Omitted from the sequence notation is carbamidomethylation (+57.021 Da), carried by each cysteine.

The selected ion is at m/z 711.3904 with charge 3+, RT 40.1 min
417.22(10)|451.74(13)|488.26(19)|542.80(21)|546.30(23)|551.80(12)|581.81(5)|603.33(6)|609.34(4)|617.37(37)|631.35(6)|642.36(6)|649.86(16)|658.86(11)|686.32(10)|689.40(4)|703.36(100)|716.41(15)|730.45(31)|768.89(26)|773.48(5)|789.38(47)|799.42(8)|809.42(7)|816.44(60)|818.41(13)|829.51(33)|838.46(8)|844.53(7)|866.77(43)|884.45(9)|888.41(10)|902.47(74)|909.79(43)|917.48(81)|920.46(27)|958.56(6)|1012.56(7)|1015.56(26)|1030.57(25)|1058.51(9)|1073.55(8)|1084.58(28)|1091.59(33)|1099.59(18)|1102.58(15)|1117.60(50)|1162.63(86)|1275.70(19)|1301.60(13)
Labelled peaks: y3 (417.22), y4 (488.26), y6 (703.36), y7 (816.44), y8 (917.48), y9 (1030.57), y10 (1117.60), b5 (603.33), b7 (789.38), b8 (902.47), b8(2+) (451.74), b9 (1015.56), b10 (1102.58), b10(2+) (551.80), b12(2+) (658.86), y6-NH3 (686.32), y7-NH3 (799.42), y9-H2O (1012.56), y10-H2O (1099.59), b8-H2O (884.45), b10-H2O (1084.58), b10-H2O(2+) (542.80), b12-H2O(2+) (649.86)
Match: M(+15.99)LKDVGELLSLTLSQAQNR (prob. 99%)
Modified residues: oxidation on M1; Theoretical neutral mass: 2131.1307 Da; Precursor error: +8.7 ppm; Intensity explained: 56%; Precursor neutral mass: 2131.149 Da; Order not fixed by the main ion series: M1-V5, G6-E7, S14-Q15, Q17-R19

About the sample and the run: The sample was sourced from Arabidopsis thaliana. Conditions of this sample: material: rosette leaf, StrepTactin affinity eluate. Digest: trypsin. Instrument = Q Exactive.